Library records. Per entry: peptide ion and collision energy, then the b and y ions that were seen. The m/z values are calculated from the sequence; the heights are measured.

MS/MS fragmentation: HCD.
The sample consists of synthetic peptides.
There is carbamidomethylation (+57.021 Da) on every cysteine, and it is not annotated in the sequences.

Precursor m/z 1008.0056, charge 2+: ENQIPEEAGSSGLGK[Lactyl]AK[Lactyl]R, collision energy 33
175.119[860] <y1>
244.093[781] <b2>
372.151[2893] <b3>
375.235[200] <y2>
446.272[351] <y3>
485.235[335] <b4>
646.388[179] <y4>
703.410[558] <y5>
765.892[553] <y14++>
873.515[495] <y7>
943.484[2208] <y17++>
960.547[577] <y8>
1047.579[482] <y9>
1104.601[1488] <y10>
1175.638[1328] <y11>
1304.680[847] <y12>
1433.723[283] <y13>
1530.776[10000] <y14>
1643.860[372] <y15>

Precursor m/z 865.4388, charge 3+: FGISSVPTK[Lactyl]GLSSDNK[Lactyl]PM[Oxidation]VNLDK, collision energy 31
147.113[2429] <y1>
205.097[933] <b2>
262.140[3384] <y2>
318.181[452] <b3>
375.224[1887] <y3>
405.213[363] <b4>
416.715[815] <y7++>
489.267[3201] <y4>
492.245[496] <b5>
516.773[120] <y8++>
573.795[131] <y9++>
580.322[76] <b11++>
588.335[1562] <y5>
591.314[725] <b6>
674.824[513] <y11++>
688.366[733] <b7>
718.340[944] <y12++>
735.371[819] <y6>
781.888[225] <b15++>
832.423[10000] <y7>
1002.501[1461] <y17++>
1032.539[738] <y8>
1046.552[92] <b10>
1053.525[45] <b19++>
1146.582[2947] <y9>
1159.636[1146] <b11>
1246.668[135] <b12>
1348.641[682] <y11>
1435.673[478] <y12>
1562.770[41] <b15>
1762.886[180] <b16>

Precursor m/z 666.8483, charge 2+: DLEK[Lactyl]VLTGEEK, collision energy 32
147.113[8516] <y1>
229.118[8838] <b2>
276.155[4304] <y2>
282.137[375] <y5++>
358.161[3452] <b3>
462.219[3545] <y4>
464.753[380] <b8++>
552.793[172] <y9++>
558.277[2915] <b4>
563.267[6929] <y5>
609.335[574] <y10++>
657.345[3667] <b5>
676.351[8164] <y6>
770.429[840] <b6>
775.420[10000] <y7>
975.536[3667] <y8>
1104.578[3542] <y9>
1186.584[497] <b10>

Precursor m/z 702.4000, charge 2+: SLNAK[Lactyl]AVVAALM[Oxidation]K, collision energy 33
147.113[2083] <y1>
201.123[5908] <b2>
294.148[4631] <y2>
315.166[6670] <b3>
386.203[9370] <b4>
407.232[3147] <y3>
478.269[4121] <y4>
499.287[437] <b10++>
509.802[451] <y9++>
549.307[5356] <y5>
586.320[1392] <b5>
648.375[4438] <y6>
657.357[970] <b6>
747.443[4788] <y7>
756.425[480] <b7>
818.480[10000] <y8>
1018.597[2866] <y9>
1089.634[1792] <y10>
1203.677[1197] <y11>

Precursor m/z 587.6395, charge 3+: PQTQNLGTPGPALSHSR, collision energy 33
175.119[6250] <y1>
226.119[6309] <b2>
327.166[1748] <b3>
384.212[7246] <y7++>
399.210[1151] <y3>
412.722[3259] <y8++>
455.225[1670] <b4>
461.249[9663] <y9++>
486.242[4365] <y4>
540.283[4771] <y11++>
569.268[4099] <b5>
599.326[3860] <y5>
670.363[3027] <y6>
682.352[1141] <b6>
767.416[4380] <y7>
824.437[7759] <y8>
921.490[10000] <y9>
1079.559[1022] <y11>

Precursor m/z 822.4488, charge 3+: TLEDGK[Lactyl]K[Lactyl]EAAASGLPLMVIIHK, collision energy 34
147.113[1544] <y1>
215.139[4414] <b2>
284.172[2484] <y2>
397.256[1935] <y3>
458.735[662] <b7++>
459.209[638] <b4>
475.796[3054] <y8++>
510.340[1536] <y4>
523.256[1324] <b8++>
558.775[1689] <b9++>
594.293[744] <b10++>
609.408[1420] <y5>
629.812[341] <b11++>
716.346[798] <b6>
740.449[2734] <y6>
853.533[1421] <y7>
916.462[1002] <b7>
950.586[10000] <y8>
1045.505[948] <b8>
1063.670[554] <y9>
1116.542[1035] <b9>
1120.691[1522] <y10>
1187.579[820] <b10>
1207.723[1772] <y11>
1278.760[1354] <y12>
1349.797[681] <y13>
1420.834[686] <y14>
1549.877[698] <y15>

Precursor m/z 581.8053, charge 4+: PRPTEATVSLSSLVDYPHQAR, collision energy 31
175.119[7412] <y1>
246.156[907] <y2>
254.161[1155] <b2>
256.140[783] <y4++>
291.156[260] <b5++>
304.667[190] <y5++>
326.674[1990] <b6++>
374.215[771] <y3>
377.198[1519] <b7++>
386.198[1580] <y6++>
426.732[262] <b8++>
443.712[1562] <y7++>
470.248[1616] <b9++>
493.246[2335] <y8++>
511.274[1802] <y4>
549.788[1494] <y9++>
593.304[605] <y10++>
608.326[10000] <y5>
613.822[178] <b12++>
636.820[2585] <y11++>
652.341[1281] <b6>
670.364[1080] <b13++>
693.362[1483] <y12++>
719.899[506] <b14++>
736.878[512] <y13++>
753.389[3955] <b7>
771.390[3850] <y6>
777.412[246] <b15++>
786.412[244] <y14++>
852.457[1821] <b8>
886.417[6265] <y7>
939.489[826] <b9>
985.485[2498] <y8>
987.500[703] <y18++>
1052.573[251] <b10>
1098.569[628] <y9>
1185.601[214] <y10>
1272.633[228] <y11>

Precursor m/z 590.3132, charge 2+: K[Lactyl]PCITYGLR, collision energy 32
175.119[10000] <y1>
288.203[1199] <y2>
298.176[2773] <b2>
305.171[314] <y5++>
336.673[111] <b5++>
345.224[1064] <y3>
441.729[172] <y7++>
446.715[87] <b7++>
458.207[76] <b3>
508.288[2206] <y4>
609.336[4468] <y5>
722.420[3831] <y6>
892.423[637] <b7>

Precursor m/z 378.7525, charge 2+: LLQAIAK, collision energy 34
147.113[7451] <y1>
218.150[10000] <y2>
227.175[1938] <b2>
331.234[4109] <y3>
355.234[821] <b3>
402.271[4724] <y4>
426.271[719] <b4>
530.330[2644] <y5>
643.414[3201] <y6>

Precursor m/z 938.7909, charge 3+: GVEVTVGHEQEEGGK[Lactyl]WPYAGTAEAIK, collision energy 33
147.113[707] <y1>
157.097[779] <b2>
260.197[215] <y2>
286.140[997] <b3>
331.234[602] <y3>
385.208[169] <b4>
460.277[522] <y4>
486.256[240] <b5>
510.772[1439] <y10++>
531.314[423] <y5>
603.811[376] <y11++>
632.361[345] <y6>
676.310[87] <b13++>
689.383[1819] <y7>
704.821[130] <b14++>
760.420[2756] <y8>
779.405[285] <b8>
804.879[194] <b15++>
897.918[513] <b16++>
908.447[552] <b9>
923.483[1826] <y9>
1020.536[10000] <y10>
1036.506[627] <b10>
1165.548[880] <b11>
1206.615[1597] <y11>
1294.591[797] <b12>
1351.612[307] <b13>
1408.634[1262] <b14>
1520.774[108] <y14>
1608.750[1982] <b15>
1794.829[528] <b16>